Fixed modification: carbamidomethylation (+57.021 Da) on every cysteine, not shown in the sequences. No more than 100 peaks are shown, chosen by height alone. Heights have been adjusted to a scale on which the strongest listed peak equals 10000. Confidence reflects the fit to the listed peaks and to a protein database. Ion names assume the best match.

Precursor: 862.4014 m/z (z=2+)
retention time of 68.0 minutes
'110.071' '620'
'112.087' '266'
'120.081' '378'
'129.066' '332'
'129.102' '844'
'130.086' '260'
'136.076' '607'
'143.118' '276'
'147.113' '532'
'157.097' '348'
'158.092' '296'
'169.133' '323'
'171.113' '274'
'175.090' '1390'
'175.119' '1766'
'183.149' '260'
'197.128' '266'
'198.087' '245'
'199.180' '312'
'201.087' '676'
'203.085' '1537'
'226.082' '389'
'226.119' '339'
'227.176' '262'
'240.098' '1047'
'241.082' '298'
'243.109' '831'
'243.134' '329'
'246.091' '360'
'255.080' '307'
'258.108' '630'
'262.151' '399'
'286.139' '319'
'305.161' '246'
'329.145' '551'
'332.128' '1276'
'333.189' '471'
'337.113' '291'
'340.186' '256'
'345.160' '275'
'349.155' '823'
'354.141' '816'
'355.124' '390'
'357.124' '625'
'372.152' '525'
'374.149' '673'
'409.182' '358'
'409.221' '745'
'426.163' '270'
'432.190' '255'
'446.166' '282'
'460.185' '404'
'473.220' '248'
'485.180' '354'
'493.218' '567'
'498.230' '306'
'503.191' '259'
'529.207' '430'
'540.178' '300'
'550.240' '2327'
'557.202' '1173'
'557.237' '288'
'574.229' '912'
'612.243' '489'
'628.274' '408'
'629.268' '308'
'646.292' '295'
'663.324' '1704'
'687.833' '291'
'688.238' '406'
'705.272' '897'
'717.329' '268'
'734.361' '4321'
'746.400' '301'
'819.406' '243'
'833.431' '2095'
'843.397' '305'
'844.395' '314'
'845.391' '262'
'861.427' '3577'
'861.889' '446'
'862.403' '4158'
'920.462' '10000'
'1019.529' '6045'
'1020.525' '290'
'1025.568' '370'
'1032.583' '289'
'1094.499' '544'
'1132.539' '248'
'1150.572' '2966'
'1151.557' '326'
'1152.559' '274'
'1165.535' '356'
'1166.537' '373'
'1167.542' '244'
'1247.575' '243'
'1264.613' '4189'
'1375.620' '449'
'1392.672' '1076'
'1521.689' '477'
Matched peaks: immonium R-NH3 at 112.087, int. VA-CO at 143.118, y1-NH3 at 158.092, int. VA at 171.113, a2 at 175.090, y1 at 175.119, int. AE at 201.087, b2 at 203.085, int. EQ-H2O at 240.098, int. QN at 243.109, int. NM at 246.091, int. EQ at 258.108, y2 at 262.151, int. AEQ at 329.145, b3 at 332.128, y3 at 333.189, int. NMV at 345.160, int. EQN-H2O at 354.141, int. EQN at 372.152, int. QNM at 374.149, a4 at 432.190, b4 at 460.185, int. QNMV at 473.220, y4 at 493.218, int. EQNM at 503.191, y5 at 550.240, b5-NH3 at 557.202, b5 at 574.229, y6-NH3 at 646.292, y6 at 663.324, y13-H2O++ at 687.833, b6-NH3 at 688.238, b6 at 705.272, y7-NH3 at 717.329, y7 at 734.361, y8 at 833.431, precursor++ at 862.403, y9 at 920.462, y10 at 1019.529, y10 isotope at 1020.525, y11 at 1150.572, y12 at 1264.613, y13 at 1392.672
Candidate: MAEQNMVSVALGCASR [99%]
Modified residues: only the fixed ones
Elemental formula: C68H118N22O24S3
Calculated monoisotopic mass: 1722.7851 Da
Precursor mass error: +1.8 ppm
Bonds covered: 14 of 15
Protein match: Transketolase-like protein 1 (TKTL1, P51854)
Protein positions: 338-353
Observed mass: 1722.788 Da

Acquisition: This one is from Homo sapiens. Sample details: clinical group: histologically normal; time: adult; material: testis; extract: basic reversed-phase peptide fractionation; method: basic reversed-phase fractionation, LTQ Orbitrap Elite; fraction: 19. Fragmentation by HCD.